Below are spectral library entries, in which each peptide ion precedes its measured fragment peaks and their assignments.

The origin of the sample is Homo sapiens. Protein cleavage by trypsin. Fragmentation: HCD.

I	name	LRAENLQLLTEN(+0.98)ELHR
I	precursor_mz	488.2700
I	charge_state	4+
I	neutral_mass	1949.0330
pic 1012.5096 / 12 y8
pic 938.5447 / 6 b8
pic 921.5171 / 3 b8-17
pic 909.4155 / 2
pic 899.4263 / 53 y7
pic 881.4119 / 3 y7-18
pic 825.4630 / 28 b7
pic 808.4362 / 4 b7-17
pic 798.3753 / 30 y6
pic 797.4721 / 6 a7
pic 780.3574 / 4
pic 767.4156 / 5
pic 754.4196 / 3
pic 714.4348 / 4
pic 697.4045 / 33 b6
pic 680.3804 / 3 b6-17
pic 669.3245 / 50
pic 666.3523 / 2
pic 652.3054 / 4 y5-17
pic 651.3275 / 3 y5-18
pic 623.3316 / 3
pic 618.8221 / 12 y10-17^2
pic 618.3270 / 8 y10-18^2
pic 609.8145 / 3
pic 594.2839 / 3
pic 593.7874 / 3
pic 584.3182 / 100 b5
pic 579.3060 / 6
pic 567.2937 / 8 b5-17
pic 566.2782 / 4
pic 563.3050 / 7 y9^2
pic 556.3229 / 5 a5
pic 554.3065 / 30 y4
pic 552.7989 / 9
pic 544.2870 / 3
pic 506.7611 / 18 y8^2
pic 506.2715 / 13
pic 505.7719 / 11
pic 503.2626 / 7
pic 497.7537 / 6 y8-18^2
pic 494.2624 / 5 y12^3
pic 477.2451 / 5
pic 471.2882 / 3
pic 470.2753 / 15 b4
pic 466.2677 / 3
pic 462.7548 / 5
pic 450.2169 / 26 y7^2
pic 448.2574 / 2
pic 446.2417 / 3
pic 442.2774 / 2 a4
pic 441.2112 / 6 y7-18^2
pic 439.2577 / 5
pic 425.2643 / 15 y3
pic 421.2457 / 3
pic 415.5493 / 2
pic 413.2347 / 5 b7^2
pic 412.5512 / 6
pic 404.7216 / 5 b7-17^2
pic 399.6936 / 6 y6^2
pic 396.5495 / 3
pic 390.6868 / 10 y6-18^2
pic 349.2050 / 13 b6^2
pic 340.6920 / 7 b6-17^2
pic 335.2070 / 20
pic 335.1702 / 5 y5^2
pic 326.6944 / 14
pic 312.1798 / 11 y2
pic 310.2132 / 2
pic 294.1835 / 8
pic 292.6624 / 6 b5^2
pic 277.1193 / 3
pic 276.1559 / 3
pic 270.1927 / 3 b2
pic 258.1474 / 3
pic 253.1676 / 6 b2-17
pic 249.1259 / 4
pic 242.1508 / 9 int(LQ)
pic 231.0976 / 8 int(TE)
pic 229.0941 / 3
pic 227.1763 / 11 int(LL)
pic 225.1249 / 3
pic 224.1400 / 2
pic 215.1404 / 11 int(LT)
pic 214.1561 / 5 int(LQ-28)
pic 207.1140 / 12
pic 203.1221 / 5
pic 203.1034 / 12 int(TE-28)
pic 201.0879 / 2 int(AE)
pic 200.1399 / 2
pic 199.1816 / 21 int(LL-28)
pic 197.1297 / 11 int(LT-18)
pic 187.1450 / 8 int(LT-28)
pic 175.1197 / 15 y1
pic 147.1136 / 6
pic 142.1238 / 2
pic 136.0764 / 2
pic 130.0874 / 3
pic 129.1031 / 11
pic 120.0816 / 19
pic 110.0723 / 5 imm(H)
END
ID confidence: 99%

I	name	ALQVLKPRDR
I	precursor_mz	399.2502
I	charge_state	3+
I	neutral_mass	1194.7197
pic 837.5009 / 10
pic 820.4807 / 3
pic 784.4815 / 2 y6
pic 767.4677 / 1
pic 709.4408 / 3
pic 654.3796 / 3 y5-17
pic 653.3908 / 1 y5-18
pic 652.2743 / 1
pic 610.3723 / 3
pic 563.3543 / 8 y9^2+i
pic 562.8531 / 7 y9^2
pic 550.2979 / 1
pic 543.3035 / 7 y4
pic 542.3447 / 1
pic 526.2762 / 9 y4-17
pic 525.2949 / 2 y4-18
pic 506.3110 / 100 y8^2
pic 497.7997 / 47 y8-17^2
pic 497.3071 / 26 y8-18^2
pic 489.2880 / 10
pic 488.7919 / 8
pic 488.2987 / 4
pic 483.2698 / 1
pic 442.2811 / 61 y7^2
pic 433.7693 / 4 y7-17^2
pic 433.2765 / 3 y7-18^2
pic 392.7462 / 25 y6^2
pic 384.2322 / 1 y6-17^2
pic 375.5717 / 8 y9^3
pic 369.1909 / 3 int(PRD)
pic 363.8912 / 1
pic 341.2216 / 2 int(LQV)
pic 337.8758 / 4 y8^3
pic 336.2046 / 9 y5^2
pic 332.2028 / 19
pic 331.8724 / 14
pic 327.6895 / 1 y5-17^2
pic 313.1907 / 5 b3
pic 305.9930 / 5
pic 299.1650 / 3
pic 272.1561 / 5 y4^2
pic 263.1692 / 1
pic 253.1423 / 4
pic 250.9905 / 9
pic 242.1879 / 3 int(LK)
pic 242.1514 / 5 int(LQ)
pic 239.1630 / 4
pic 239.0910 / 1
pic 228.1356 / 5 int(QV)
pic 225.1116 / 3
pic 210.9520 / 1
pic 210.1259 / 1
pic 201.1258 / 1
pic 200.1416 / 6 int(QV-28)
pic 199.0751 / 5
pic 196.0956 / 4
pic 185.1658 / 1
pic 185.1301 / 14 b2
pic 183.1142 / 4
pic 183.0639 / 1
pic 175.1353 / 1
pic 175.1205 / 26 y1
pic 170.0977 / 2
pic 164.9220 / 1
pic 157.1349 / 60 a2
pic 147.1143 / 2
pic 136.0771 / 3
pic 130.0880 / 1
pic 129.1035 / 17
pic 129.0553 / 2
pic 120.0823 / 4
pic 114.0927 / 1
pic 110.0727 / 1
END
ID confidence: 99%

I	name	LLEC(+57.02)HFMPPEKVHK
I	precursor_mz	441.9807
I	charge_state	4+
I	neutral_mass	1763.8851
pic 966.5172 / 5
pic 931.4229 / 10 b7
pic 834.4838 / 71 y7
pic 818.3361 / 52
pic 816.4757 / 23 y7-18
pic 790.3390 / 9
pic 770.3647 / 13
pic 769.8568 / 5 y12^2
pic 762.3565 / 14
pic 761.3592 / 5 y12-17^2
pic 737.4313 / 84 y6
pic 719.4200 / 25 y6-18
pic 706.3815 / 20
pic 705.8380 / 15
pic 705.3507 / 22 y11^2
pic 705.2433 / 28
pic 696.8240 / 11 y11-17^2
pic 688.3924 / 19
pic 687.2849 / 28
pic 660.3876 / 5
pic 659.2917 / 12
pic 640.3798 / 17 y5
pic 631.3270 / 4
pic 625.8297 / 15 y10^2+i
pic 625.3237 / 13 y10^2
pic 622.3677 / 13 y5-18
pic 591.3237 / 14 int(PEKVH)
pic 576.2096 / 17 int(C(+57.02)HFM)
pic 574.2080 / 39 int(EC(+57.02)HF)
pic 563.3237 / 11
pic 556.1986 / 24
pic 551.2684 / 26 y13^3
pic 545.6074 / 24
pic 545.2749 / 18
pic 540.2230 / 14 int(LEC(+57.02)H)
pic 533.3101 / 10
pic 513.9122 / 17 y12^3+i
pic 513.5800 / 13 y12^3
pic 511.3369 / 16 y4
pic 507.5779 / 42
pic 501.9086 / 22
pic 501.5747 / 19
pic 493.3237 / 6 y4-18
pic 483.2681 / 5 y8^2
pic 470.9001 / 16 y11^3+i
pic 470.5664 / 13 y11^3
pic 466.2686 / 5
pic 464.5625 / 10
pic 454.2661 / 5 int(PEKV)
pic 452.2496 / 11 int(PPEK)
pic 445.1658 / 16 int(C(+57.02)HF)
pic 440.2875 / 18
pic 430.2772 / 15
pic 427.1400 / 19 int(EC(+57.02)H)
pic 417.7458 / 85 y7^2
pic 416.1734 / 9 int(HFM)
pic 409.1288 / 10 int(EC(+57.02)H-18)
pic 408.7416 / 43 y7-18^2
pic 398.1659 / 10
pic 395.6727 / 13
pic 383.2404 / 10 y3
pic 371.6722 / 33
pic 369.2206 / 9 y6^2
pic 365.2313 / 5 y3-18
pic 360.7159 / 6
pic 360.2126 / 5 y6-18^2
pic 344.1497 / 11
pic 336.1331 / 5
pic 328.1692 / 6
pic 315.1297 / 6
pic 306.1246 / 12
pic 298.0975 / 14 int(C(+57.02)H)
pic 290.0816 / 4 int(EC(+57.02))
pic 285.1349 / 17 int(HF)
pic 284.1731 / 26 y2
pic 266.1617 / 22 y2-18
pic 251.1235 / 4
pic 243.1339 / 16 int(LE)
pic 237.1344 / 14 int(VH)
pic 227.1757 / 17 b2
pic 227.1029 / 5 int(PE)
pic 215.1398 / 34 int(LE-28)
pic 199.1812 / 100 a2
pic 185.1277 / 4
pic 175.1193 / 5
pic 159.0927 / 5
pic 156.0772 / 16
pic 147.1130 / 27 y1
pic 136.0759 / 10
pic 133.1276 / 5
pic 133.0434 / 14 imm(C(cam))
pic 130.0867 / 25 y1-17
pic 129.1029 / 50 y1-18
pic 129.0661 / 14
pic 127.0867 / 5
pic 120.0814 / 55 imm(F)
pic 110.0718 / 66 imm(H)
pic 104.0536 / 24 imm(M)
pic 102.0556 / 13 imm(E)
pic 101.1075 / 5 imm(K)
END
ID confidence: 99%